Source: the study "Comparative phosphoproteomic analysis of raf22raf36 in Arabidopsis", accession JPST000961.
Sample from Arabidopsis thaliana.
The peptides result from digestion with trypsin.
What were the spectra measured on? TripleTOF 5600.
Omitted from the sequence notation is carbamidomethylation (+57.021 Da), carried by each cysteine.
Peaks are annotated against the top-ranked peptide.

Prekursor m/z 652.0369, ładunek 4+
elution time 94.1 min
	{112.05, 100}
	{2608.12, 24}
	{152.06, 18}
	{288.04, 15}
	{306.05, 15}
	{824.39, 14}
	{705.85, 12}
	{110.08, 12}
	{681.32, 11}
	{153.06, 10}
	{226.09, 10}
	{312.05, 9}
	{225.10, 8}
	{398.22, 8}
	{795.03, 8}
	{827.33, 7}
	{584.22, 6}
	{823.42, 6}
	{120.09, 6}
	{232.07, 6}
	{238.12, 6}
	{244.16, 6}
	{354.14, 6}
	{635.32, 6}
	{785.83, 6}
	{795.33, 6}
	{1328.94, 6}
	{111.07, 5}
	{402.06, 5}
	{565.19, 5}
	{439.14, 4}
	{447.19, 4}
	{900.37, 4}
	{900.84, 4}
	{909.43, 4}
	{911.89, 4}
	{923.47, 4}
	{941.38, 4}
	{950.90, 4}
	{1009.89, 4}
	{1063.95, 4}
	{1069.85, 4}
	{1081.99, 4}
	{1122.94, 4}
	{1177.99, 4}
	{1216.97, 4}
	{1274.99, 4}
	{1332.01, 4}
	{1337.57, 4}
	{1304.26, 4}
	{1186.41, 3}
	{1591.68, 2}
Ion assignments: 398.22 -> y(3)+ +HNK, 681.32 -> y(6)+ +PAD, 823.42 -> y(8)+ +AA, 225.10 -> b(2)+ +SH, 354.14 -> b(3)+ +E, 827.33 -> b(7)+, 941.38 -> b(9)+ +GG, 565.19 -> b(5)-H2O+
Best candidate: SHEDNPFGGHTDDHHVAAPADHNK
Confidence in the match: fairly high
Not ruled out: none
Mods: none; Elemental formula: C109H153N37O39; Explained intensity: 12%; Cleavages seen: 7 of 23; Residues whose order the peaks leave open: S1-H2, D4-F7, H10-V16, P19-D21, H22-K24